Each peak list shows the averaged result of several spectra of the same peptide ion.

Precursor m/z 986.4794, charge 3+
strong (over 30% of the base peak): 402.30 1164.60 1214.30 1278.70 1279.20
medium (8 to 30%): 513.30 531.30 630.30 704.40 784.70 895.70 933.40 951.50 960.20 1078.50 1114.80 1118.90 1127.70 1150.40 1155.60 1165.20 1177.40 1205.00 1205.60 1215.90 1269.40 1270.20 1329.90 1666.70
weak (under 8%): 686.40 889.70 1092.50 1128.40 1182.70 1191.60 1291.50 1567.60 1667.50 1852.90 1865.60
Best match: VTVFEQPNYVENFVQATM[Oxidation]DVVEPSAK
Conf.: 0.90
Close rivals: none
Chemical formula: C132H201N31O44S
Monoisotopic mass: 2956.4164 Da
From protein: Phosphoglucomutase (SPBC32F12.10, O74374)
Protein positions: 24-49
Organism: Schizosaccharomyces pombe
Order not shown by the fragments: V1-V3, F4-E5, P7-Y9, E11-F13, Q15-A16, T17-D19, P23-K26
Interpreted peaks: {"y4+": 402.30, "y5-H2O+": 513.30, "y5+": 531.30, "y6+": 630.30, "b6-H2O+": 686.40, "b6+": 704.40, "b13++": 784.70, "b16++": 933.40, "b9+": 1078.50, "y10+": 1092.50, "b19++": 1114.80, "y20-H2O++ or y20-NH3++": 1118.90, "y20++": 1127.70, "b20-H2O++": 1155.60, "b20++": 1164.60, "b10+": 1177.40, "y21-H2O++": 1182.70, "y21++": 1191.60, "b21-H2O++": 1205.00, "b21++": 1214.30, "b22++": 1278.70, "y12+": 1291.50, "y23++": 1329.90, "b13+": 1567.60, "b14+": 1666.70, "b14+ isotope": 1667.50}

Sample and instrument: Sample organism: Schizosaccharomyces pombe. How were the ions fragmented? By CID. Fragments were measured at unit resolution, so match them within 0.5 m/z.